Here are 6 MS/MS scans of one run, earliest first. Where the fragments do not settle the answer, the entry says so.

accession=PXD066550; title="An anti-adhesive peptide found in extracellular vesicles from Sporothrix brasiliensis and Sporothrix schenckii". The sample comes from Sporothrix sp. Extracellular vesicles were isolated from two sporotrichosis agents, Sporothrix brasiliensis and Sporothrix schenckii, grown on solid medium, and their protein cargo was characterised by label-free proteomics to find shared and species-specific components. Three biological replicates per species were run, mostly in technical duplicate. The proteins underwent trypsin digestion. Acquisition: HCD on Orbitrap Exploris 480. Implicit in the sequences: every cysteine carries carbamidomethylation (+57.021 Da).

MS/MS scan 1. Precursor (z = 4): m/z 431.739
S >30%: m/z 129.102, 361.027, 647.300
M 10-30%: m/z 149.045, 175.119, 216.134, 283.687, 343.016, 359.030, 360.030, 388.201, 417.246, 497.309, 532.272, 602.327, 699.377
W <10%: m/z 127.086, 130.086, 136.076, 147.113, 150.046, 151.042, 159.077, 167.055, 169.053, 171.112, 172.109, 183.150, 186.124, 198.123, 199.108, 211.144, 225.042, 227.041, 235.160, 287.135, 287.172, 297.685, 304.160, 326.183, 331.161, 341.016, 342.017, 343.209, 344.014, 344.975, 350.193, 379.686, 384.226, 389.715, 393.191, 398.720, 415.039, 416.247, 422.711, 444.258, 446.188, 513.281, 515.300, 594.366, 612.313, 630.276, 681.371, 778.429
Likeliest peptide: unidentified

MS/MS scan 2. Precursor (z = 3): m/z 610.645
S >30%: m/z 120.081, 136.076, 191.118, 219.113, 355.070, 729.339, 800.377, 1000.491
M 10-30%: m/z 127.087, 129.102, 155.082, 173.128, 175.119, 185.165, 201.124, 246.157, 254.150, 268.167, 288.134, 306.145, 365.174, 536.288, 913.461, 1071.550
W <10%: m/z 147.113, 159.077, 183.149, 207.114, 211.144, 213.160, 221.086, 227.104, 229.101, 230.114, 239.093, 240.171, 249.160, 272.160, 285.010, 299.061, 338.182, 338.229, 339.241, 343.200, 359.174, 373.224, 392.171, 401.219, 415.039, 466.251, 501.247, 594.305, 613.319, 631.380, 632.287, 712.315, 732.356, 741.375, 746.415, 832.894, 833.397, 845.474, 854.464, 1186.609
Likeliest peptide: TGADESTTIVLQFPGHR selected as M+1 (moderate)
Annotation: 120.081 F immonium, 159.077 b2, 175.119 y1, 230.114 b3, 466.251 y4, 613.319 y5, 741.375 y6, 854.464 y7

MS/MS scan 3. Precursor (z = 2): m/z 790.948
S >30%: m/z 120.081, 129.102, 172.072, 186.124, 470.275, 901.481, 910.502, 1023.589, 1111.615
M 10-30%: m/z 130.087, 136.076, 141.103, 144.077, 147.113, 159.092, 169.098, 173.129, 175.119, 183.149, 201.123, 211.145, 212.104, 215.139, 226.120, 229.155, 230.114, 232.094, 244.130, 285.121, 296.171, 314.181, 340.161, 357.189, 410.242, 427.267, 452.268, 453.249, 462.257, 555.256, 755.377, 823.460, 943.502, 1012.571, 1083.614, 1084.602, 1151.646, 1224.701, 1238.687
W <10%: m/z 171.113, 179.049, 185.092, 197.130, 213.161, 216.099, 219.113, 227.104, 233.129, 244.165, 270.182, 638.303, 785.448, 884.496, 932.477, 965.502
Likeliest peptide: [Carbamyl]-QGKLPIPGWVDTVK (weak)
Annotation: 129.102 y1-H2O, 130.087 y1-NH3, 144.077 a1, 147.113 y1, 159.092 W immonium, 172.072 b1, 229.155 y2-NH3, 340.161 b3-NH3, 357.189 b3, 453.249 b4-NH3, 462.257 y4, 470.275 b4, 555.256 int. PGWVD, 901.481 y8, 1111.615 y10, 1224.701 y11

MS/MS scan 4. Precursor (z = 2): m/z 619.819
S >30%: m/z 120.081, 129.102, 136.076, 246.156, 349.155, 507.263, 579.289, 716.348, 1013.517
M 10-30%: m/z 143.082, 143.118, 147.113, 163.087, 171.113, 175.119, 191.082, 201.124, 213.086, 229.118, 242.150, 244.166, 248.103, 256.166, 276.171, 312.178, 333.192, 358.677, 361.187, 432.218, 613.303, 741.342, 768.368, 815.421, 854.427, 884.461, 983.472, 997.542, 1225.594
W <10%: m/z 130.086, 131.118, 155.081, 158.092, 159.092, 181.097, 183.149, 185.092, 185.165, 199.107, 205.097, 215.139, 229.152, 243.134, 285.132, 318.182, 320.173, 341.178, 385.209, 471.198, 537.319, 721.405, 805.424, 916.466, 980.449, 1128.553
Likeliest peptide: [Carbamyl]-VIELWQDHR (very weak)
Annotation: 143.082 b1, 158.092 y1-NH3, 159.092 W immonium, 175.119 y1, 256.166 b2, 312.178 y2, 385.209 b3, 741.342 y5, 854.427 y6, 983.472 y7

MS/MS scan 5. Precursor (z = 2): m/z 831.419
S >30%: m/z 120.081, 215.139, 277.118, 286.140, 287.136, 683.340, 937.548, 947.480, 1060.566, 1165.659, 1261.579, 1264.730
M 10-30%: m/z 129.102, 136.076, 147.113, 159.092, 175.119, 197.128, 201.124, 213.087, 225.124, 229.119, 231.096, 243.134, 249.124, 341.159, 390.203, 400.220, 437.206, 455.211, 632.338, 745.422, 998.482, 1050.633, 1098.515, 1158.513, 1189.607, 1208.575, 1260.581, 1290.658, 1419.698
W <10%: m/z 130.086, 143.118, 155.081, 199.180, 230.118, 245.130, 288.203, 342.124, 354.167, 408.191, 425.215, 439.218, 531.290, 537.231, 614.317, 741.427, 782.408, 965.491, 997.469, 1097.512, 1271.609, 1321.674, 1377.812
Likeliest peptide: PGWINEDLFQESVK (weak)
Annotation: 120.081 F immonium, 129.102 y1-H2O, 130.086 y1-NH3, 147.113 y1, 155.081 b2, 159.092 W immonium, 341.159 b3, 947.480 y8-H2O, 965.491 y8, 1208.575 y10, 1321.674 y11

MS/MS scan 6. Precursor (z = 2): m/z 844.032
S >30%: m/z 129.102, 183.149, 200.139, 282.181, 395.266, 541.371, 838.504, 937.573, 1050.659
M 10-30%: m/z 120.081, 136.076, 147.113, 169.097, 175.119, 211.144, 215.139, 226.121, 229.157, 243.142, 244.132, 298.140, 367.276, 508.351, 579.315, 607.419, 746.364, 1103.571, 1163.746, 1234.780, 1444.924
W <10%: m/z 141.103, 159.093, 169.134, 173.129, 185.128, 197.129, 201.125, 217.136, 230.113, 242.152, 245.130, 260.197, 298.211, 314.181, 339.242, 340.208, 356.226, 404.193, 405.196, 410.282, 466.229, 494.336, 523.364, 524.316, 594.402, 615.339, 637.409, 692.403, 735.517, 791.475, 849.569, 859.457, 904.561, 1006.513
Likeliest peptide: AK[Carbamyl]PIAIIVPAEPALLK (moderate); else [Carbamyl]-AKPIAIIVPAEPALLK (very weak)
Positional isomers that this scan does not fully resolve.
Annotation (top candidate): 129.102 y1-H2O, 147.113 y1, 226.121 b2-NH3, 243.142 b2, 260.197 y2, 282.181 int. PIA, 298.140 int. PAE, 298.211 int. IAI, 395.266 int. PIAI, 466.229 int. PAEPA, 508.351 int. PIAII, 524.316 b5, 541.371 y5, 579.315 int. PAEPAL, 607.419 int. PIAIIV, 637.409 b6, 838.504 y8, 937.573 y9, 1050.659 y10, 1163.746 y11, 1234.780 y12, 1444.924 y14